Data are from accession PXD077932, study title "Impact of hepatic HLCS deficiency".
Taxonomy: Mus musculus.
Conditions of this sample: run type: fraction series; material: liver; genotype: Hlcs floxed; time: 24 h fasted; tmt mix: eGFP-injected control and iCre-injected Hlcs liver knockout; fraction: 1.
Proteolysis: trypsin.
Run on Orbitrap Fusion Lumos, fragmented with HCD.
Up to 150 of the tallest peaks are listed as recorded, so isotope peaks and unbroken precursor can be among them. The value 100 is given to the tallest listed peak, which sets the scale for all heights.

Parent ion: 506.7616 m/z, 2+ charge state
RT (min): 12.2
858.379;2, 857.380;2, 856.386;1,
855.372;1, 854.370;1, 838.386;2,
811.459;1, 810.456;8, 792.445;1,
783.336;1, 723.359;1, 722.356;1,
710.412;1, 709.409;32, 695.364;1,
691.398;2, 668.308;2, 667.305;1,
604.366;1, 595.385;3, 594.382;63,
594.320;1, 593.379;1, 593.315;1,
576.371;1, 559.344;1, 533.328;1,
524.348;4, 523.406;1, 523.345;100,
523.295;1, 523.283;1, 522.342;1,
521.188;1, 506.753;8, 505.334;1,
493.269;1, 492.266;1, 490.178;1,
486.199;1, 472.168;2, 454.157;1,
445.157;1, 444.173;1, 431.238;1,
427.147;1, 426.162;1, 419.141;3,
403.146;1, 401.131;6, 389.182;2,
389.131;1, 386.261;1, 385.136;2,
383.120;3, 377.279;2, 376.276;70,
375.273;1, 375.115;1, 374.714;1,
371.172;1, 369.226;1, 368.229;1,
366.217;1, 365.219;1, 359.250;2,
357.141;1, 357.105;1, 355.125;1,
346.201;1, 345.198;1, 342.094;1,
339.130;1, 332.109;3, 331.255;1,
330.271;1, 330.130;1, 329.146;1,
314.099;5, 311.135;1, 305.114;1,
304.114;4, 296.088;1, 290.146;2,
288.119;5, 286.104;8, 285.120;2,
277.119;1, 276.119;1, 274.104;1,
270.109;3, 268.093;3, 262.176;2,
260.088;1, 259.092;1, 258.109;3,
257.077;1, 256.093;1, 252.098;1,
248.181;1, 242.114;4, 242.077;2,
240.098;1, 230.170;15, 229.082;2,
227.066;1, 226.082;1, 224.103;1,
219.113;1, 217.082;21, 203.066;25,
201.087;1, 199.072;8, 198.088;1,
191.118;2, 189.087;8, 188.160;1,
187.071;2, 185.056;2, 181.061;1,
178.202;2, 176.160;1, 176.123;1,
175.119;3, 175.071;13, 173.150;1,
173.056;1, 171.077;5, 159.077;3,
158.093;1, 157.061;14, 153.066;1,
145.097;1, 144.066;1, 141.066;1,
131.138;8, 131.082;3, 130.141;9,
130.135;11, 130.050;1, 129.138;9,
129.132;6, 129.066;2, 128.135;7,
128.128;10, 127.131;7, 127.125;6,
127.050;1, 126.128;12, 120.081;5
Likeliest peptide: SDTDAFK(tmt) (98%)
Chemical formula: C41[13C]4H70N9[15N]O16
Calculated mass: 1011.5076 Da
Mass error: +1.1 ppm
Share of listed intensity explained: 80%
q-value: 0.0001
Protein match: Carnitine O-palmitoyltransferase 2, mitochondrial (Cpt2, P52825)
Precursor neutral mass: 1011.509 Da
Order taken from the database: S1-D2
Marked peaks: 376.28 = y1 | 523.35 = y2 | 594.38 = y3 | 709.41 = y4 | 810.46 = y5 | 203.07 = b2 | 304.11 = b3 | 419.14 = b4 | 490.18 = b5 | 359.25 = y1-NH3 | 505.33 = y2-H2O | 576.37 = y3-H2O | 691.40 = y4-H2O | 792.45 = y5-H2O | 185.06 = b2-H2O | 286.10 = b3-H2O | 401.13 = b4-H2O | 472.17 = b5-H2O | 175.07 = a2 | 276.12 = a3 | 159.08 = internal DA-CO | 187.07 = internal DA | 189.09 = internal DT-CO | 191.12 = internal AF-CO | 199.07 = internal DT-H2O | 217.08 = internal DT | 219.11 = internal AF | 270.11 = internal TDA-H2O | 288.12 = internal TDA | 314.10 = internal DTD-H2O | 332.11 = internal DTD | 403.15 = internal DTDA | 120.08 = F immonium | 230.17 = intact tag | 126.13 = reporter | 127.13 = reporter | 127.13 = reporter | 128.13 = reporter | 128.14 = reporter | 129.13 = reporter | 129.14 = reporter | 130.14 = reporter | 130.14 = reporter | 131.14 = reporter | 377.28 = y1 iso1 | 524.35 = y2 iso1 | 595.39 = y3 iso1 | 710.41 = y4 iso1 | 811.46 = y5 iso1